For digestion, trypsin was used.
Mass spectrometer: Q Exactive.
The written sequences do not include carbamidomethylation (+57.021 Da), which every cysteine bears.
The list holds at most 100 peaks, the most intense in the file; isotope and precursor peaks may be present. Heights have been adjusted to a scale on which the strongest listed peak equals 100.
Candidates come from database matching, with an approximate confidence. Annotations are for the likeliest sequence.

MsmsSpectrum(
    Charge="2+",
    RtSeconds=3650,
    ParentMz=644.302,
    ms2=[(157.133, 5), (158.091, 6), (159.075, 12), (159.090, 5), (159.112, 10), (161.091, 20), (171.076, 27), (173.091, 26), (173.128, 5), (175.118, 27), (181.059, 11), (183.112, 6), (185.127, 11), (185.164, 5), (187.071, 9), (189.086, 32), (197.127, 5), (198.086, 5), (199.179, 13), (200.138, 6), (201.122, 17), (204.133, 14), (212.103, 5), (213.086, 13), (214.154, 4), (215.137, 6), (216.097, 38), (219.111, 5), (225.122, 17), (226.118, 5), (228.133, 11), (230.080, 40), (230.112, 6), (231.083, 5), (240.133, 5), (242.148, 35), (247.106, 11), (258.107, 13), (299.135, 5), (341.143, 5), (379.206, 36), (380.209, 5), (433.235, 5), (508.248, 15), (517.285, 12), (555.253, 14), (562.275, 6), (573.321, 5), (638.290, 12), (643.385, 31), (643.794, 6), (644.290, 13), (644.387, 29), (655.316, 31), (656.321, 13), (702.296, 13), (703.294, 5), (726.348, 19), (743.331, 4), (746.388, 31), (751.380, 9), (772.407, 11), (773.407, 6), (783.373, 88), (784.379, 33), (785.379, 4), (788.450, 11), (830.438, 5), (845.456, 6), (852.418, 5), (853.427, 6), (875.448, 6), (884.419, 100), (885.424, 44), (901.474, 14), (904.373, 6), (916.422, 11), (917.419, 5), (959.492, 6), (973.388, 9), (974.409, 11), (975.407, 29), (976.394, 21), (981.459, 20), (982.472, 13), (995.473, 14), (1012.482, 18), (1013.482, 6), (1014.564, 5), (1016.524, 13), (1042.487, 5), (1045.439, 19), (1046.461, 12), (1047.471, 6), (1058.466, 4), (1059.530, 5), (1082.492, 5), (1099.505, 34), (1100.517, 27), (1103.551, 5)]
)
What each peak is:
158.091 → y1-NH3
161.091 → a2
171.076 → b2-H2O
175.118 → y1
189.086 → b2
212.103 → internal-TGA-H2O
230.112 → internal-TGA
258.107 → b3-H2O
379.206 → y3
380.209 → y3+i
508.248 → y4
638.290 → y5-NH3
655.316 → y5
656.321 → y5+i
726.348 → y6
783.373 → y7
784.379 → y7+i
785.379 → y7+2i
884.419 → y8
885.424 → y8+i
1012.482 → y9
1013.482 → y9+i
1082.492 → y10-NH3
1099.505 → y10
1100.517 → y10+i
Proposed sequence: STSQTGAFEGFR
Confidence: near certain, 99%
Mods: none
Chemical formula: C55H82N16O20
Bonds covered: 9 of 11
Order not shown by the fragments: S1-T2, G10-F11